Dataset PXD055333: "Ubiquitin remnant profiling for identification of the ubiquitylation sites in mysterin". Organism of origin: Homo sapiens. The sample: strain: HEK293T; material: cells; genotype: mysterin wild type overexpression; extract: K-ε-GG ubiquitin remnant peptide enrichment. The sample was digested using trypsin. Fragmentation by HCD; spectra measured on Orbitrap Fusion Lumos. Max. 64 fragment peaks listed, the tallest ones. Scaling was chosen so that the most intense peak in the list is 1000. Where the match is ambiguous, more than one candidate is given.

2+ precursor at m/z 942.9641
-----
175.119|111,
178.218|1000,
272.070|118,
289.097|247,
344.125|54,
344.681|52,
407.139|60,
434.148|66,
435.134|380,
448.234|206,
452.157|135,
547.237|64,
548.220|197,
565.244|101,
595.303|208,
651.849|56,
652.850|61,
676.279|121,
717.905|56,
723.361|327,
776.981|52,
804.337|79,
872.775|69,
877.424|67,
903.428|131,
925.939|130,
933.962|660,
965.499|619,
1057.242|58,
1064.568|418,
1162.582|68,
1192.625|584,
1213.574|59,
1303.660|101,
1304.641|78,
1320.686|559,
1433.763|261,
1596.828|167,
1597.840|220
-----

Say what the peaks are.
precursor-18^2+ at 933.962, y(6) at 965.499, y(8) at 1192.625, y(9) at 1320.686, y(7) at 1064.568, b(3)-17 at 435.134, y(5) at 723.361, y(10) at 1433.763, b(2) at 289.097, y(11) iso1 at 1597.840, y(4) at 595.303, y(3) at 448.234, b(4)-17 at 548.220, y(11) at 1596.828, b(3) at 452.157, b(5)-17 at 676.279, b(2)-17 at 272.070, y(1) at 175.119, b(4) at 565.244, y(9)-17 at 1303.660, b(6)-17 at 804.337, b(3)-18 at 434.148, b(4)-18 at 547.237

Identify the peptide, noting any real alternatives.
QC[Carbamidomethyl]YLQQVK[GG]QFC[Carbamidomethyl]IR - secure

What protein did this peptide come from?
E3 ubiquitin-protein ligase RNF213 (RNF213, Q63HN8), residues 4257 to 4269.